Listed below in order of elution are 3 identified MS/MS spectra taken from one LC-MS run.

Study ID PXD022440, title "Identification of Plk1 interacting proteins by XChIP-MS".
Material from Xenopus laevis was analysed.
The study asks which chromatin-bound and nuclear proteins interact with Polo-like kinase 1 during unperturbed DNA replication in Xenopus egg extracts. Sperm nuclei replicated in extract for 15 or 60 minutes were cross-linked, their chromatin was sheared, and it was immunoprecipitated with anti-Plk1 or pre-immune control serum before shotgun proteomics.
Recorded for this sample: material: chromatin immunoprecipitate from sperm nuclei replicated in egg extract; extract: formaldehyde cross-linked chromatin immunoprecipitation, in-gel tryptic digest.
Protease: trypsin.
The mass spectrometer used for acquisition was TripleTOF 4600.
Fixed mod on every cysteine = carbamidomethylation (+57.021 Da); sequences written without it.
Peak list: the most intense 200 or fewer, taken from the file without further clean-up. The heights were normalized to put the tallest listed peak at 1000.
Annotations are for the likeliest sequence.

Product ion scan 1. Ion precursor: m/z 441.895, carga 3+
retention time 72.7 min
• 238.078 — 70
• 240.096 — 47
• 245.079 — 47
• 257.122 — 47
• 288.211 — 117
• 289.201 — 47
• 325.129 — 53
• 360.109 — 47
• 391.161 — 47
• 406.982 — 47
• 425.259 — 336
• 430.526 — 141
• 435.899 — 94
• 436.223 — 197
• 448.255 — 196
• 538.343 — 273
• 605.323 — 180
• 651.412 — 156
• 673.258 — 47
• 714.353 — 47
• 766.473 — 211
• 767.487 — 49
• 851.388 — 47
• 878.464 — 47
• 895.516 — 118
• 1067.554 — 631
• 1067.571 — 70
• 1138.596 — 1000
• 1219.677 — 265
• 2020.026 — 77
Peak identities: y3 (425.259), y4 (538.343), y6 (766.473), y7 (895.516), y7++ (448.255), y9 (1067.554), y10 (1138.596), y11++ (605.323), b3 (257.122), b7 (673.258), y7-NH3 (878.464), b3-NH3 (240.096), p-H2O+++ (435.899), p-NH3+++ (436.223), int DE (245.079)
Peptide call: NAAGDEDLLHLR (very high, 99%)
Formula: C55H90N18O20
Observed mass: 1322.663 Da

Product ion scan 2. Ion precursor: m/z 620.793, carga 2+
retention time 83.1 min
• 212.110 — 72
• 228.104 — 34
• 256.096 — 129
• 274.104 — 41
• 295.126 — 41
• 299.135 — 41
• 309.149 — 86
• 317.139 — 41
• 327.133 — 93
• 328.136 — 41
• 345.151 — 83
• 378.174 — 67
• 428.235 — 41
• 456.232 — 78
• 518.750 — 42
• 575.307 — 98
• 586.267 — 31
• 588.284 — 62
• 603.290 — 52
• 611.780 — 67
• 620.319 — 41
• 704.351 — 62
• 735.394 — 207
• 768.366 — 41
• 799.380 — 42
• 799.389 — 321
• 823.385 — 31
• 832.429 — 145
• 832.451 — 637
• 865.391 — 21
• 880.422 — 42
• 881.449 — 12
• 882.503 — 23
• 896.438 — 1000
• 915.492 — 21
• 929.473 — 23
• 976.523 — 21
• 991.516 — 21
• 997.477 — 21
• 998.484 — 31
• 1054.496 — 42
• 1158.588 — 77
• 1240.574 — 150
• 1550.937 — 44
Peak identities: y4 (588.284), y6 (799.380), y7 (896.438), y8 (997.477), y9 (1054.496), y7-CH4SO (832.429), y9-H2O++ (518.750), b4-H2O (327.133), p-H2O++ (611.780), int DGT (274.104), int PPNFF (603.290), b4-H2O M+1 (328.136)
Peptide call: ADGTPPNFFM[+15.9949]K (very high, 99%)
Formula: C56H81N13O17S
Observed mass: 1239.571 Da

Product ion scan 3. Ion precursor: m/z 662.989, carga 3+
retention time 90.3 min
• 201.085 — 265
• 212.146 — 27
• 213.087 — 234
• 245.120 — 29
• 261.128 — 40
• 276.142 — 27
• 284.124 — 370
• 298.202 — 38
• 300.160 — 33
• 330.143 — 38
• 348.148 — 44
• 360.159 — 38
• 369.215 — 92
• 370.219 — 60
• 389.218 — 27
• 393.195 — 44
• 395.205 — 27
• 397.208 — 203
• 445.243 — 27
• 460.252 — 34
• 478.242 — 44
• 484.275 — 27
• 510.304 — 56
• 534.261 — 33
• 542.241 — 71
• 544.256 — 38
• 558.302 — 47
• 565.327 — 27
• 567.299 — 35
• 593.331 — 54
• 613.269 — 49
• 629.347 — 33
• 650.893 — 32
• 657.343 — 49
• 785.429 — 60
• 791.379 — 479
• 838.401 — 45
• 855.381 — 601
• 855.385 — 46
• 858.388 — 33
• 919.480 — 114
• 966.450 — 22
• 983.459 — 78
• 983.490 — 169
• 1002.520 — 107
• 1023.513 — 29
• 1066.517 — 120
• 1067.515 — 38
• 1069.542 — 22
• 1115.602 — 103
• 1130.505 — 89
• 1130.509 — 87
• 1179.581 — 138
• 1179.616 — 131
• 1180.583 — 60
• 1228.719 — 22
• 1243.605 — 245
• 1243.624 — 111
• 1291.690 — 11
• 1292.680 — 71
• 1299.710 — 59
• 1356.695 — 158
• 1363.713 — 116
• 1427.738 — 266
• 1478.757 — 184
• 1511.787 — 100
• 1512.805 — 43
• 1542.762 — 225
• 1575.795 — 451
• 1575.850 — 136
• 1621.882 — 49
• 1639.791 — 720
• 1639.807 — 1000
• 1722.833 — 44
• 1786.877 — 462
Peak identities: y3 (395.205), y4 (542.241), y7 (855.381), y8 (983.459), y9 (1130.505), y10 (1243.605), y11 (1356.695), y12 (1427.738), y13 (1542.762), y14 (1639.791), y15 (1786.877), b2 (201.085), y4-CH4SO (478.242), y8-NH3 (966.450), y10-CH4SO (1179.581), y11-CH4SO (1292.680), y12-CH4SO (1363.713), y14-CH4SO (1575.795), b3-H2O (330.143), b6-H2O (613.269), int PDA (284.124), int DAI (300.160), int FPD (360.159), int PDAI (397.208), y10-CH4SO M+1 (1180.583)
Peptide call: EAFPDAIIM[+15.9949]KPSEM[+15.9949]YGR (very high, 99%)
Formula: C87H135N21O28S2
Observed mass: 1985.945 Da